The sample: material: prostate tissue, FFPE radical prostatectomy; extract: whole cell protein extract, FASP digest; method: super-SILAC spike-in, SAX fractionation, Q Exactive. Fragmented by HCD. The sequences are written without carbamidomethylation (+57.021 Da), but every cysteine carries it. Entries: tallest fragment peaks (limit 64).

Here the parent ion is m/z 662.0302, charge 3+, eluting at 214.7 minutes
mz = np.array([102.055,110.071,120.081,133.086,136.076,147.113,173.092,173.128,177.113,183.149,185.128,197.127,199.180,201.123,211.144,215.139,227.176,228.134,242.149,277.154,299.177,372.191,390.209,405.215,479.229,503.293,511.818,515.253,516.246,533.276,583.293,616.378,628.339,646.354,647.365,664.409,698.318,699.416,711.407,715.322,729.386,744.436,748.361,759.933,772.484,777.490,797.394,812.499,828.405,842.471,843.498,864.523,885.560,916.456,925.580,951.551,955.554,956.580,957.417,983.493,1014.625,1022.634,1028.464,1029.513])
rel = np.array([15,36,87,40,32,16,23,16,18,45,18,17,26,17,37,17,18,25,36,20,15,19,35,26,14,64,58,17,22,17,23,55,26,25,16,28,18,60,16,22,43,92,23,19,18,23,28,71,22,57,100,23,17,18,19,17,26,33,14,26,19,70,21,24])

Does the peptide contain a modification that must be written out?
None.

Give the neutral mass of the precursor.
The expression (m/z − 1.00728) × 3 evaluates to 1983.069 Da.

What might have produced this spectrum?
TAEEVAGGIEAIVQLINTR (99%)

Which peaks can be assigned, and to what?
[(102.06, "immonium E"), (173.09, "b2"), (228.13, "internal-VAG"), (390.21, "y3"), (503.29, "y4"), (616.38, "y5"), (715.32, "b8"), (744.44, "y6"), (828.41, "b9"), (843.50, "y7"), (956.58, "y8")]

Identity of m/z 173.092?
That's b2 at m/z 173.092, in other words the first 2 residues (TA), charge 1+.

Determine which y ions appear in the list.
y3, y4, y5, y6, y7 and y8.

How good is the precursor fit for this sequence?
By calculation the m/z is 662.0285, which means an error of +2.6 ppm.